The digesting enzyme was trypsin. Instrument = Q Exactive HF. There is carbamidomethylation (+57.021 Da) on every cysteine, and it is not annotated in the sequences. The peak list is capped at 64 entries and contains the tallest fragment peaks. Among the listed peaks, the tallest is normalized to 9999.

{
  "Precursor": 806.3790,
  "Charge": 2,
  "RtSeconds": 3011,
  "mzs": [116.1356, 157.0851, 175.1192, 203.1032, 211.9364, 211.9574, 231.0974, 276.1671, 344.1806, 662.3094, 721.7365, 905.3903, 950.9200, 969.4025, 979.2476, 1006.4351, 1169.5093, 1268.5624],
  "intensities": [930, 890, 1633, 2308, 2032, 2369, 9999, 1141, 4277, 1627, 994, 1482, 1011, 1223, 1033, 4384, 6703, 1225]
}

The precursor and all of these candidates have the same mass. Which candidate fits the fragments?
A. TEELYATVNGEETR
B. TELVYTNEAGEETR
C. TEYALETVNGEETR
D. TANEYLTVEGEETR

Candidate B.

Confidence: 99%
What each peak is:
175.1192,y1
276.1671,y2
662.3094,y6
905.3903,y8
1006.4351,y9
1169.5093,y10
1268.5624,y11
231.0974,b2
344.1806,b3
203.1032,a2